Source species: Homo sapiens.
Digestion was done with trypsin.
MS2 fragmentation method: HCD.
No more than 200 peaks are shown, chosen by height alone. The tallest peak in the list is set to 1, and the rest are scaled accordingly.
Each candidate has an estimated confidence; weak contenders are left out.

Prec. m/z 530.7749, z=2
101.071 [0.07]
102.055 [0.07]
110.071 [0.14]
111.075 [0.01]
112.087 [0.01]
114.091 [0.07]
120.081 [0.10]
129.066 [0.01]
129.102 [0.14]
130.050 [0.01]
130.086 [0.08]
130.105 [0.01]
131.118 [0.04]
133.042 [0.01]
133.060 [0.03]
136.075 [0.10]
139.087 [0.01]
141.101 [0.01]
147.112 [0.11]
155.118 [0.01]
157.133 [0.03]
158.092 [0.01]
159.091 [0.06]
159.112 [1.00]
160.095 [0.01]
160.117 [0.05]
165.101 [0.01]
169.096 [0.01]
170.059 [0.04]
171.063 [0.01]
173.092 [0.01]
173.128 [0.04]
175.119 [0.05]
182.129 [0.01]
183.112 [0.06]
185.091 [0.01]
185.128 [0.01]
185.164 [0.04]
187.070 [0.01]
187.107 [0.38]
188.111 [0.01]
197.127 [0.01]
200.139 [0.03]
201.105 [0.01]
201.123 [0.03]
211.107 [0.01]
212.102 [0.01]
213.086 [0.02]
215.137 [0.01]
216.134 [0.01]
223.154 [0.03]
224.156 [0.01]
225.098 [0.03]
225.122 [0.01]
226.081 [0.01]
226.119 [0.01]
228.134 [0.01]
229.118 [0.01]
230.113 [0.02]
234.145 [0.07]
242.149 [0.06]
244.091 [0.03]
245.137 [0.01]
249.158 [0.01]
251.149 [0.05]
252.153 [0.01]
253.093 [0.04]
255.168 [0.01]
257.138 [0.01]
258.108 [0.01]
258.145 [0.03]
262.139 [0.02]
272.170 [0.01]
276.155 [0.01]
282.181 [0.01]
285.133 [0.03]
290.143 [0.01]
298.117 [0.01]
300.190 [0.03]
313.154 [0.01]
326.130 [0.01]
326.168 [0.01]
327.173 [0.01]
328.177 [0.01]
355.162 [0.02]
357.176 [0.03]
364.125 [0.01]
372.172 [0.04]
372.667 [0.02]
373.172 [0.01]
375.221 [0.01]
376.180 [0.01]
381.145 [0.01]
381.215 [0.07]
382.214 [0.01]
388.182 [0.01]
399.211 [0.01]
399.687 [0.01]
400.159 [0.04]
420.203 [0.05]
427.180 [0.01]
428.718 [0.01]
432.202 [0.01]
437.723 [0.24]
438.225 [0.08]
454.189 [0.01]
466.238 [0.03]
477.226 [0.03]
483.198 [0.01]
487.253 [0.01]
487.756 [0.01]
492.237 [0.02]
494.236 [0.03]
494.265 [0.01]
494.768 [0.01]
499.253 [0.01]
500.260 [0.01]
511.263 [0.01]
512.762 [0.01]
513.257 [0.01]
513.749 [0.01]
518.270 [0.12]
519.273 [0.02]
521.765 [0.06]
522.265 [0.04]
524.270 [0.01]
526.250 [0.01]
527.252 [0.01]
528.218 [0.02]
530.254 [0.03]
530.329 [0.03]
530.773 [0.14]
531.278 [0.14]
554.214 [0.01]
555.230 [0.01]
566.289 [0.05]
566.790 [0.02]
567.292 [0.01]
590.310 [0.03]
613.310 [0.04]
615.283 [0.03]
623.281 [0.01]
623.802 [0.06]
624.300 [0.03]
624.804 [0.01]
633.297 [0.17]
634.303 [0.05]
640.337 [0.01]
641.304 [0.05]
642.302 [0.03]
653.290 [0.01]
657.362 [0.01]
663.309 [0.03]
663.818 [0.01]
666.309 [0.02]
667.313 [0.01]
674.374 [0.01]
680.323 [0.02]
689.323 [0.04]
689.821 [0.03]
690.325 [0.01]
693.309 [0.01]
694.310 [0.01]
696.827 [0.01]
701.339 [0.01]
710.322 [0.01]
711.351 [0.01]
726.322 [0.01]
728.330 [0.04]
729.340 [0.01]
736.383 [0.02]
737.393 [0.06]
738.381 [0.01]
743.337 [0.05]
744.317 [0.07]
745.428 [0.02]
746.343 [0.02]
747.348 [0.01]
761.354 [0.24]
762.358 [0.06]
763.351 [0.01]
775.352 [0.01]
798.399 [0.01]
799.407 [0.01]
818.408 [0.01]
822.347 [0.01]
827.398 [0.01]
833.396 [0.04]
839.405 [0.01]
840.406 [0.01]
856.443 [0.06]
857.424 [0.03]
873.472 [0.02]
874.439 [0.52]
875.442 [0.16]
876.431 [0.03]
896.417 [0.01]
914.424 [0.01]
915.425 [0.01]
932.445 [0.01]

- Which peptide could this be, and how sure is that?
  1. SVLQDHFSK, very strong

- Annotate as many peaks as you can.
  [(101.071, "imm Q"), (110.071, "imm H"), (111.075, "imm H 13C"), (120.081, "imm F"), (129.102, "y1-18"), (130.086, "y1-17"), (130.105, "y1-18 13C"), (147.112, "y1"), (159.112, "a2"), (160.117, "a2 13C"), (169.096, "b2-18"), (187.107, "b2"), (188.111, "b2 13C"), (216.134, "y2-18"), (225.098, "internal DH-28"), (234.145, "y2"), (242.149, "internal LQ"), (244.091, "internal QD"), (253.093, "internal DH"), (257.138, "internal HF-28"), (282.181, "b3-18"), (285.133, "internal HF"), (300.190, "b3"), (357.176, "internal LQD"), (372.172, "y6-18^2+"), (372.667, "y6-17^2+"), (373.172, "y6-17^2+ 13C"), (381.215, "y3"), (400.159, "internal DHF"), (428.718, "y7-18^2+"), (437.723, "y7^2+"), (438.225, "y7^2+ 13C"), (487.253, "y8^2+"), (487.756, "y8^2+ 13C"), (494.236, "internal LQDH"), (500.260, "y4-18"), (518.270, "y4"), (519.273, "y4 13C"), (521.765, "precursor-18^2+"), (522.265, "precursor-18^2+ 13C"), (526.250, "b5-17"), (528.218, "internal QDHF"), (530.773, "precursor^2+"), (531.278, "precursor^2+ 13C"), (615.283, "y5-18"), (633.297, "y5"), (634.303, "y5 13C"), (663.309, "b6-17"), (743.337, "y6-18"), (761.354, "y6"), (762.358, "y6 13C"), (799.407, "a7"), (827.398, "b7"), (874.439, "y7"), (875.442, "y7 13C"), (896.417, "b8-18")]

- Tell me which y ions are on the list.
  y1, y2, y3, y4, y5, y6, y7 and y8.

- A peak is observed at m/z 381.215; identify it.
  It is y3 at m/z 381.215: the last 3 residues (FSK), charge 1+.

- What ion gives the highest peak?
  The signal at m/z 159.112 is annotated a2: the first 2 residues (SV), charge 1+, minus CO.